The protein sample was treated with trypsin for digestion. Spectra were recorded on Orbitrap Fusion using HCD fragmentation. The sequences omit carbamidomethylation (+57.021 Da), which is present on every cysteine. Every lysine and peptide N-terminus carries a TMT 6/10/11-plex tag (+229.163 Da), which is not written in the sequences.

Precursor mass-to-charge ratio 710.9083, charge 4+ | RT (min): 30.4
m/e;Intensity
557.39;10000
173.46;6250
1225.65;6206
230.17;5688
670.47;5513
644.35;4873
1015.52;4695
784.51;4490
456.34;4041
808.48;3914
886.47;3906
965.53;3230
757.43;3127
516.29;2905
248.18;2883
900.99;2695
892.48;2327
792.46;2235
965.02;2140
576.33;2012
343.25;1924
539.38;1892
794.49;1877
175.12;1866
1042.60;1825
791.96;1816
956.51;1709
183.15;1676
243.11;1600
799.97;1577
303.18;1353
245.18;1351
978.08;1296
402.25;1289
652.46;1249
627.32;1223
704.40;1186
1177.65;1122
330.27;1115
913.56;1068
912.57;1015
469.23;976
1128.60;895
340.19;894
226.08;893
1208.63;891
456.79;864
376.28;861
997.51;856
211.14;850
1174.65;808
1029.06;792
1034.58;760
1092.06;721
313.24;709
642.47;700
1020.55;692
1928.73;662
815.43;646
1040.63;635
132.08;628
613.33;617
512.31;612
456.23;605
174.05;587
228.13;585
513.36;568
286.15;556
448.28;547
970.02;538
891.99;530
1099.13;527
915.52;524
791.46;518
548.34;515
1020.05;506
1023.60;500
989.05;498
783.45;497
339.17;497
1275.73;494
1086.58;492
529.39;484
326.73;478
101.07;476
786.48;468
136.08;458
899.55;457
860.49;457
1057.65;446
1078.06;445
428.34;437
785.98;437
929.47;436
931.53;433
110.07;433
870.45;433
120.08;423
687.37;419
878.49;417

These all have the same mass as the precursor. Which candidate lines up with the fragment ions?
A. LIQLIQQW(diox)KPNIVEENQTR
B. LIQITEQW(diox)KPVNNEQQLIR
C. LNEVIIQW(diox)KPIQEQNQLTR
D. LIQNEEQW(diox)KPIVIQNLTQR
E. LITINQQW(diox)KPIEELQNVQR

Select E (LITINQQW(diox)KPIEELQNVQR).

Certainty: 90%
Peak annotations:
175.12,y1
303.18,y2
402.25,y3
516.29,y4
644.35,y5
757.43,y6
886.47,y7
1015.52,y8
1128.60,y9
1225.65,y10
613.33,y10^2
791.96,y11^2
900.99,y12^2
965.02,y13^2
343.25,b1
456.34,b2
557.39,b3
670.47,b4
784.51,b5
912.57,b6
1040.63,b7
808.48,b9^2
978.08,b12^2
1042.60,b13^2
1099.13,b14^2
286.15,y2-17
627.32,y5-17
997.51,y8-18
1208.63,y10-17
783.45,y11-17^2
891.99,y12-18^2
892.48,y12-17^2
956.51,y13-17^2
1020.05,y14-18^2
1020.55,y14-17^2
539.38,b3-18
652.46,b4-18
1023.60,b7-17
799.97,b9-17^2
428.34,a2
529.39,a3
642.47,a4
183.15,int. PI-28
211.14,int. PI
228.13,int. IN
243.11,int. NQ
340.19,int. PIE
469.23,int. PIEE
548.34,int. W(diox)K-28
576.33,int. W(diox)K
704.40,int. QW(diox)K
786.48,int. W(diox)KPI
101.07,imm(Q)
230.17,tag ion
792.46,y11^2 iso1
965.53,y13^2 iso1